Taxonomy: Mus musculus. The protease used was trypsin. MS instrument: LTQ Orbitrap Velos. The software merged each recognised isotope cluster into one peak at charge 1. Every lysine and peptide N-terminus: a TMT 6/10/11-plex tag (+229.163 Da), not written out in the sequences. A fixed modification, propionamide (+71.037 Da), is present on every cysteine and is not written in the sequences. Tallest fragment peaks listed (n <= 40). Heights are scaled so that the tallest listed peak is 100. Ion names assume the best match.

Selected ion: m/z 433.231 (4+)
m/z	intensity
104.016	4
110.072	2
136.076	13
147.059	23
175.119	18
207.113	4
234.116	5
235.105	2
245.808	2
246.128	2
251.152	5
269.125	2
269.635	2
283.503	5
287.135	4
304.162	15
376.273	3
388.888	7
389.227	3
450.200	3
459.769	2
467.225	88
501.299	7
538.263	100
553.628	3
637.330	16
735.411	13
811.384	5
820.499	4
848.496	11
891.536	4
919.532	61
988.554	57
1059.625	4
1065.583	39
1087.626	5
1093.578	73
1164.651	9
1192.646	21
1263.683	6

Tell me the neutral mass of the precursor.
Subtract 1.00728 from the m/z and multiply the result by 4: 1728.895 Da.

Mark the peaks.
- 110.072: immonium H
- 136.076: immonium Y
- 175.119: y1
- 234.116: y3++
- 245.808: b4+++
- 251.152: b2++
- 269.635: y4++
- 283.503: b5+++
- 287.135: y2-NH3
- 304.162: y2
- 450.200: y3-NH3
- 467.225: y3
- 501.299: b2
- 538.263: y4
- 637.330: y5
- 735.411: b4
- 811.384: y6
- 820.499: a5
- 848.496: b5
- 891.536: a6
- 919.532: b6
- 1065.583: a7
- 1093.578: b7
- 1164.651: a8
- 1192.646: b8
- 1263.683: b9

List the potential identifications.
#1 RDPHLACVAYER [high]

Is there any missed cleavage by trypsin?
After R1; 1 in total.